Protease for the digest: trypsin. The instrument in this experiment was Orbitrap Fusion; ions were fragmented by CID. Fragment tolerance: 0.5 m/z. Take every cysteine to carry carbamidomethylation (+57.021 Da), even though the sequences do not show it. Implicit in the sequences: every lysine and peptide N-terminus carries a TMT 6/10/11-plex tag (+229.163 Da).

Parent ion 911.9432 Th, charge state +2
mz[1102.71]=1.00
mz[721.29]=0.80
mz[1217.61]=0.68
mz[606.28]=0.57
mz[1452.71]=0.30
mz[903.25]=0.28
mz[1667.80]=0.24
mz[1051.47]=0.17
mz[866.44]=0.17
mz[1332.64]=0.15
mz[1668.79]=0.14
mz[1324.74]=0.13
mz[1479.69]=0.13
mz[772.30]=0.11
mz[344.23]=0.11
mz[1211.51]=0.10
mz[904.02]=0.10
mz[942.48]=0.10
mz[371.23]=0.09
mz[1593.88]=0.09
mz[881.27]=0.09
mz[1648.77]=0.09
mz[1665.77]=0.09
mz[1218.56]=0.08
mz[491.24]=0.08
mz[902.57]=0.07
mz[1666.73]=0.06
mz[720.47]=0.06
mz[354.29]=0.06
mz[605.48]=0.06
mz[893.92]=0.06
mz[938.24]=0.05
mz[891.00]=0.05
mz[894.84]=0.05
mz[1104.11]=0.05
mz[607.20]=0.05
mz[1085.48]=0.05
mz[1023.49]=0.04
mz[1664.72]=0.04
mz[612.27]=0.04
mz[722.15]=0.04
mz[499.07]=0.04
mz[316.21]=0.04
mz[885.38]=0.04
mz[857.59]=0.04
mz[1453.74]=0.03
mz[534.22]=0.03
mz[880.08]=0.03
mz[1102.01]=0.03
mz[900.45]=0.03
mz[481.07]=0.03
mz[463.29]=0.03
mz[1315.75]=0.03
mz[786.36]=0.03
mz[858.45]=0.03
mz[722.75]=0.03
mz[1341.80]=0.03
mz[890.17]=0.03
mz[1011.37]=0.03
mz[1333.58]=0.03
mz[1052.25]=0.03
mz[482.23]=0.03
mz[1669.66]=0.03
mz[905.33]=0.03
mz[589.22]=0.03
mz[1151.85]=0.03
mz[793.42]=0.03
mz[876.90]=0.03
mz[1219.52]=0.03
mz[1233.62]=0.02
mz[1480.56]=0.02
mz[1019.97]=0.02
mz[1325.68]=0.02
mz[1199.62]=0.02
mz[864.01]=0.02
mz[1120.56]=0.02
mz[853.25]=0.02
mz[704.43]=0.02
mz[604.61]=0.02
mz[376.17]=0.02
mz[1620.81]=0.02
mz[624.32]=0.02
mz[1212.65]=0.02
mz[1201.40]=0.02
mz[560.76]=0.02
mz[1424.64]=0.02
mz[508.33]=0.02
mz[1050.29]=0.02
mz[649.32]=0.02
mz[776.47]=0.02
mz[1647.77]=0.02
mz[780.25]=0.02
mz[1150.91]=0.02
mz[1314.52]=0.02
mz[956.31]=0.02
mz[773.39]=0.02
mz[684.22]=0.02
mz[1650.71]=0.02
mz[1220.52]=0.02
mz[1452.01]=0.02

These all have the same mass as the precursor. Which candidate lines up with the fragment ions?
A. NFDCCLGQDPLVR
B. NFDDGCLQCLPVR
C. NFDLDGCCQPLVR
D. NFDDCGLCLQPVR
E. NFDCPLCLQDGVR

Selected: D, NFDDCGLCLQPVR.

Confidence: 0.99
Peak annotations: 371.23 [y3 +PVR] | 612.27 [y5 +LQ] | 772.30 [y6 +C] | 942.48 [y8 +GL] | 1102.71 [y9 +C] | 1217.61 [y10 +D] | 1332.64 [y11 +D] | 1479.69 [y12 +F] | 344.23 [b1 +N] | 491.24 [b2 +F] | 606.28 [b3 +D] | 721.29 [b4 +D] | 881.27 [b5 +C] | 1051.47 [b7 +GL] | 1211.51 [b8 +C] | 1324.74 [b9 +L] | 1452.71 [b10 +Q] | 1648.77 [b12 +PV] | 354.29 [y3-17] | 1199.62 [y10-18] | 1314.52 [y11-18] | 589.22 [b3-17] | 704.43 [b4-17] | 316.21 [a1] | 463.29 [a2] | 1023.49 [a7] | 1424.64 [a10] | 1620.81 [a12] | 903.25 [p-18^2+] | 607.20 [b3 isotope] | 722.15 [b4 isotope] | 773.39 [y6 isotope] | 1212.65 [b8 isotope] | 1218.56 [y10 isotope] | 1325.68 [b9 isotope] | 1333.58 [y11 isotope] | 1453.74 [b10 isotope] | 1480.56 [y12 isotope]